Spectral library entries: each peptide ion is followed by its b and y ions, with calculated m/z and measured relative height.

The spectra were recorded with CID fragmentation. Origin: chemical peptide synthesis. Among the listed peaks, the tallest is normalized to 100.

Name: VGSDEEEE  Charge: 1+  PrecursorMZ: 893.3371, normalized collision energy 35
• 359.1561 | 12 b4
• 406.1456 | 2 y3
• 488.1987 | 16 b5
• 535.1882 | 2 y4
• 617.2413 | 41 b6
• 650.2151 | 6 y5
• 737.2472 | 11 y6
• 746.2839 | 100 b7
• 794.2687 | 8 y7

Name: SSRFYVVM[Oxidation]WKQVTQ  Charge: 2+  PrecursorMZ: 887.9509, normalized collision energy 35
• 331.1725 | 5 b3
• 347.1925 | 1 y3
• 475.2511 | 9 y4
• 478.2408 | 5 b4
• 586.7815 | 3 b9++
• 603.3461 | 15 y5
• 641.3042 | 21 b5
• 650.8290 | 2 b10++
• 714.8583 | 47 b11++
• 722.8683 | 2 y11++
• 740.3726 | 60 b6
• 764.3925 | 59 b12++
• 789.4254 | 20 y6
• 800.9189 | 17 y12++
• 814.9163 | 38 b13++
• 839.4410 | 100 b7
• 844.4349 | 3 y13++
• 936.4608 | 18 y7
• 986.4764 | 53 b8
• 1035.5292 | 16 y8
• 1134.5975 | 6 y9
• 1172.5558 | 46 b9
• 1297.6609 | 3 y10
• 1300.6506 | 54 b10
• 1428.7092 | 9 b11
• 1444.7294 | 3 y11
• 1527.7777 | 7 b12

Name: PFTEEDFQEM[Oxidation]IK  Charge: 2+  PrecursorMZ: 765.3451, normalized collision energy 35
• 245.1284 | 15 b2
• 260.1969 | 3 y2
• 346.1761 | 11 b3
• 406.2046 | 1 y6++
• 407.2323 | 12 y3
• 475.2187 | 16 b4
• 536.2748 | 23 y4
• 592.7606 | 1 y9++
• 604.2613 | 22 b5
• 643.2845 | 6 y10++
• 664.3334 | 19 y5
• 716.8187 | 10 y11++
• 719.2883 | 37 b6
• 811.4019 | 48 y6
• 866.3567 | 8 b7
• 926.4288 | 57 y7
• 994.4153 | 13 b8
• 1055.4714 | 55 y8
• 1123.4579 | 11 b9
• 1184.5140 | 35 y9
• 1270.4933 | 9 b10
• 1285.5616 | 100 y10
• 1383.5773 | 12 b11
• 1432.6301 | 9 y11

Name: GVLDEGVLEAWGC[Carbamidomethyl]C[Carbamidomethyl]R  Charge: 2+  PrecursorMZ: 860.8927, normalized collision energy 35
• 335.1496 | 6 y2
• 385.2082 | 2 b4
• 469.6840 | 1 y7++
• 495.1802 | 17 y3
• 514.2507 | 4 b5
• 552.2017 | 100 y4
• 571.2722 | 2 b6
• 668.7923 | 4 y11++
• 670.3406 | 20 b7
• 726.3057 | 5 y12++
• 738.2810 | 73 y5
• 782.8478 | 8 y13++
• 783.4247 | 30 b8
• 809.3181 | 62 y6
• 832.3820 | 9 y14++
• 912.4673 | 25 b9
• 938.3607 | 57 y7
• 983.5044 | 37 b10
• 1051.4448 | 73 y8
• 1150.5132 | 9 y9
• 1169.5837 | 60 b11
• 1207.5347 | 20 y10
• 1226.6052 | 13 b12
• 1336.5773 | 6 y11
• 1386.6359 | 6 b13
• 1451.6042 | 4 y12
• 1546.6665 | 3 b14

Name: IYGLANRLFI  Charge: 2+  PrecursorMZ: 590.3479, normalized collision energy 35
• 277.1547 | 5 b2
• 279.1703 | 11 y2
• 334.1761 | 5 b3
• 447.2602 | 5 b4
• 451.2664 | 5 b8++
• 452.2742 | 3 y8++
• 518.2973 | 9 b5
• 524.8005 | 100 b9++
• 533.8058 | 11 y9++
• 548.3555 | 5 y4
• 662.3984 | 8 y5
• 733.4355 | 14 y6
• 788.4413 | 3 b7
• 846.5196 | 2 y7
• 901.5254 | 23 b8
• 903.5411 | 23 y8
• 1048.5939 | 9 b9
• 1066.6044 | 3 y9

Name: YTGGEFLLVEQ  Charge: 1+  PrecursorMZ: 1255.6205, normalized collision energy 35
• 488.2715 | 2 y4
• 508.2038 | 3 b5
• 601.3555 | 5 y5
• 655.2722 | 3 b6
• 748.4240 | 6 y6
• 768.3563 | 14 b7
• 881.4404 | 38 b8
• 934.4880 | 2 y8
• 980.5088 | 100 b9
• 991.5095 | 5 y9
• 1092.5571 | 2 y10
• 1109.5514 | 74 b10

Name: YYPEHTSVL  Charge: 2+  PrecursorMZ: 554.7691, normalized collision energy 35
• 231.1703 | 1 y2
• 327.1339 | 32 b2
• 391.7058 | 13 y7++
• 473.2375 | 2 y8++
• 489.2218 | 19 b8++
• 690.2882 | 1 b5
• 782.4043 | 100 y7
• 878.3679 | 3 b7
• 977.4363 | 9 b8